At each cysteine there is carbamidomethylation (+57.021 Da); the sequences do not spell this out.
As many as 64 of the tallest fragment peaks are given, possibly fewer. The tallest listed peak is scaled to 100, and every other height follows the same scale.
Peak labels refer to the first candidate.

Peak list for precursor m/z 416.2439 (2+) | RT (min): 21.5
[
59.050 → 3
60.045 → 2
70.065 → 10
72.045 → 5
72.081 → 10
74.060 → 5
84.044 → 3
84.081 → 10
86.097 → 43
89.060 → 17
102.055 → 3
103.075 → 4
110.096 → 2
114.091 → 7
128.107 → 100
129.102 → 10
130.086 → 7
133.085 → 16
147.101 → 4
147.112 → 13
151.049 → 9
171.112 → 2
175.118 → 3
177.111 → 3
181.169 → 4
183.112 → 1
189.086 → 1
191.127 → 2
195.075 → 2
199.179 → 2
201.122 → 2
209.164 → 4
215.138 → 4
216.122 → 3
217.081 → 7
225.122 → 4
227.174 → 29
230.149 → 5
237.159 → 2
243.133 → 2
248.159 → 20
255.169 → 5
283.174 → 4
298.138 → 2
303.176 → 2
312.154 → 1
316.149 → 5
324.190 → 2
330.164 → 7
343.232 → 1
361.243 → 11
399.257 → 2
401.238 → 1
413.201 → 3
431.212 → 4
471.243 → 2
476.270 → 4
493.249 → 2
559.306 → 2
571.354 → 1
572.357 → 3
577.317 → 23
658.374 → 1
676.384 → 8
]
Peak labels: 147.112 (y1), 248.159 (y2), 361.243 (y3), 476.270 (y4), 577.317 (y5), 676.384 (y6), 255.169 (b2), 471.243 (b4), 129.102 (y1-H2O), 130.086 (y1-NH3), 230.149 (y2-H2O), 343.232 (y3-H2O), 559.306 (y5-H2O), 658.374 (y6-H2O), 237.159 (b2-H2O), 128.107 (a1), 227.174 (a2), 183.112 (VT-H2O internal), 189.086 (TD-CO internal), 201.122 (VT internal), 215.138 (LT internal), 217.081 (TD internal), 298.138 (VTD-H2O internal), 312.154 (TDL-H2O internal), 316.149 (VTD internal), 330.164 (TDL internal), 431.212 (TDLT internal), 72.081 (immonium V), 74.060 (immonium T), 84.081 (immonium K-NH3), 86.097 (immonium L/I)
Suggested sequence: (ac)-LVTDLTK, probability 85% or something else, probability 15%
Mass error: -2.0 ppm
Matched intensity: 72%
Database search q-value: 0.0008
Precursor neutral mass: 830.473 Da
Order not fixed by the main ion series: none

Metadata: The sample was prepared from Mus musculus. Sample conditions: treatment: anti-DBT antibody pull-down. Digest: trypsin. Instrument and fragmentation method: Q Exactive, HCD.